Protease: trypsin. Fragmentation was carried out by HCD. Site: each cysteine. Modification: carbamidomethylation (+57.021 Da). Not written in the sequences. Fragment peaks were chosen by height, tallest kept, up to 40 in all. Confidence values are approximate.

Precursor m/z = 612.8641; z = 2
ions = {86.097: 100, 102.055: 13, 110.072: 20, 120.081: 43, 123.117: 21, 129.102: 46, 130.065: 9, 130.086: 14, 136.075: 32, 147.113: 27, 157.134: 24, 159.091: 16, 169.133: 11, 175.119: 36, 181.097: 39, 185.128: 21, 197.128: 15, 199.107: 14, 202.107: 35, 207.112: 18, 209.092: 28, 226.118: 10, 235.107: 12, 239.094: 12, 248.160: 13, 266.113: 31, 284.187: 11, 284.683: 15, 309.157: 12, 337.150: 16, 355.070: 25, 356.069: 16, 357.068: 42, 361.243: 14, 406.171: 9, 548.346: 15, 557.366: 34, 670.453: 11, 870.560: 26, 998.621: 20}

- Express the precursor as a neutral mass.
  1223.714 Da, which is the difference m/z − 1.00728 multiplied by 2.

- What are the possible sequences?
  (+42.01)-SPGASLLPVLTK [0.85]

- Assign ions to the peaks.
  imm(L/I) = 86.097 | a1 = 102.055 | y1-H2O = 129.102 | y1-NH3 = 130.086 | y1 = 147.113 | internal PV-CO = 169.133 | internal PV = 197.128 | a2 = 199.107 | b2-H2O = 209.092 | internal PGA = 226.118 | y2 = 248.160 | b3-H2O = 266.113 | b4-H2O = 337.150 | y3 = 361.243 | y11++ = 548.346 | y5 = 557.366 | y6 = 670.453 | y8 = 870.560 | y10 = 998.621

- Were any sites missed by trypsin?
  None.

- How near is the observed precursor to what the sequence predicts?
  Calculation gives m/z 612.8635, hence an error of +0.9 ppm.

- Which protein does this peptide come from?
  Triokinase/FMN cyclase (Tkfc, Q8VC30), residues 511 to 522.